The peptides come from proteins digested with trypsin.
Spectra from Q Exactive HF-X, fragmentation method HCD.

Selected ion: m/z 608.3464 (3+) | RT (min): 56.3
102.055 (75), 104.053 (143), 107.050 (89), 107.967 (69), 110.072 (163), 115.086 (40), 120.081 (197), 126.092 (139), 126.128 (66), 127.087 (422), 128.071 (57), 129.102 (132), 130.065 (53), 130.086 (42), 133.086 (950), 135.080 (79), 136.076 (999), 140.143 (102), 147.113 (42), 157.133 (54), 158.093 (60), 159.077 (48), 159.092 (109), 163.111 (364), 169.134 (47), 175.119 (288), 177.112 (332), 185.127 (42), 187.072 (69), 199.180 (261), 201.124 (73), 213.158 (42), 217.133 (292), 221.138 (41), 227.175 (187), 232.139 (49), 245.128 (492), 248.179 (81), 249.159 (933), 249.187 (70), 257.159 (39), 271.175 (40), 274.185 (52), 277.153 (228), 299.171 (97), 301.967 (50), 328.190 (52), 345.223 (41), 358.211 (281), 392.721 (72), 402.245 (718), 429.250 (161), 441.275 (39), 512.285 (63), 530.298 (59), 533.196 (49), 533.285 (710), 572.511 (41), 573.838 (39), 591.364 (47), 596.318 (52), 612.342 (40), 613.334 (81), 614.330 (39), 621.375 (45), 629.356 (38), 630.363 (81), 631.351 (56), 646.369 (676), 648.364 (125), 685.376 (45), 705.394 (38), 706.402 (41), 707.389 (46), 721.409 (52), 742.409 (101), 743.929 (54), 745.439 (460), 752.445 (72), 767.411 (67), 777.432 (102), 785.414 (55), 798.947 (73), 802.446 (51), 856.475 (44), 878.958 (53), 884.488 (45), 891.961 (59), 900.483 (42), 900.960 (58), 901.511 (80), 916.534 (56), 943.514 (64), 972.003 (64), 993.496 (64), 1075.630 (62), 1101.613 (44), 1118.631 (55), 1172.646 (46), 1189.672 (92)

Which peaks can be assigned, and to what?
[(104.053, "M immonium"), (120.081, "F immonium"), (136.076, "Y immonium"), (157.133, "internal-LA-CO"), (158.093, "y1-NH3"), (175.119, "y1"), (185.127, "internal-LA"), (213.158, "internal-VL"), (217.133, "internal-PF-CO"), (245.128, "internal-PF"), (249.159, "a2"), (257.159, "y2-NH3"), (271.175, "internal-K(+43.01)V"), (274.185, "y2"), (277.153, "b2"), (345.223, "y3"), (358.211, "internal-LPF"), (402.245, "y4"), (429.250, "internal-PFLA"), (530.298, "internal-PFLAT"), (533.285, "y5"), (646.369, "y6"), (705.394, "b6"), (745.439, "y7"), (916.534, "y8"), (1101.613, "y10-NH3"), (1118.631, "y10"), (1172.646, "y11-NH3"), (1189.672, "y11")]

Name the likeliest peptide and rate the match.
YLPFLATTK(+43.01)VLMGAVR 90%

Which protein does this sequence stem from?
Adenylosuccinate lyase (purB, Q8CK34), residues 371 to 386.

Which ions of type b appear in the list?
b2 and b6.